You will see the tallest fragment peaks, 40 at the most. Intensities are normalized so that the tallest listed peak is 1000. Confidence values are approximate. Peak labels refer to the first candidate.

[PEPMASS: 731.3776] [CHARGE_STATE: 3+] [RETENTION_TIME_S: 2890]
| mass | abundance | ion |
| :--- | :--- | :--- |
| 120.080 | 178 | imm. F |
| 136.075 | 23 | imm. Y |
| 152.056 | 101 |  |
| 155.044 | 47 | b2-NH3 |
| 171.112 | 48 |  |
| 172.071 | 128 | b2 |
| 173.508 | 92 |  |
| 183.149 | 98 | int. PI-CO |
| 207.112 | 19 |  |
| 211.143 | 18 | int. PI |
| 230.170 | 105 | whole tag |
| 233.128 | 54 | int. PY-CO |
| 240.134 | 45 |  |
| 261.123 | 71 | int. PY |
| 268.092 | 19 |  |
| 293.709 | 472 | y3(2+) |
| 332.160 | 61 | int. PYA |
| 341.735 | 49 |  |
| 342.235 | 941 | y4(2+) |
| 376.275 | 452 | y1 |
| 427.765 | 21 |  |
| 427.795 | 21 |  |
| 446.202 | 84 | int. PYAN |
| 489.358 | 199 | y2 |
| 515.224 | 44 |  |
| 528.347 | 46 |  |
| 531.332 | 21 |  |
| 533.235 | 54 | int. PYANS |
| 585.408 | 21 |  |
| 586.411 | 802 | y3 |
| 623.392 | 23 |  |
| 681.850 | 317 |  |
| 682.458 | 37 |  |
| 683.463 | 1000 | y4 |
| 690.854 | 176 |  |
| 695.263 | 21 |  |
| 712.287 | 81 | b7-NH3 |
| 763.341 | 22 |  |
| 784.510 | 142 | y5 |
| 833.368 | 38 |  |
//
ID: GNIDNNTPYANSFTPPIK(+229.16) (90%)
Modifications: a TMT 6/10/11-plex tag on K18
Precursor mass error: -0.1 ppm
Cleavages seen: 6 of 17
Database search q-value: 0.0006
Protein: EGF-like repeat and discoidin I-like domain-containing protein 3 (EDIL3, O43854)
Residues: 273-290
Order not fixed by the main ion series: G1-N2, I3-F13

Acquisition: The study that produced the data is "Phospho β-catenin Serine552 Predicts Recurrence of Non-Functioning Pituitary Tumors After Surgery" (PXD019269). The sample under study is from Homo sapiens. Sample details: material: pituitary tumour tissue; clinical group: non-functioning pituitary tumour; extract: TiO2 phosphopeptide enrichment; tmt channels: non-invasive/non-recurrent (126), invasive (127, 129), recurrent (130); fraction: bRPLC fraction 3. Peptides were generated by digestion with trypsin. Tandem mass spectra were obtained on LTQ Orbitrap by means of HCD fragmentation.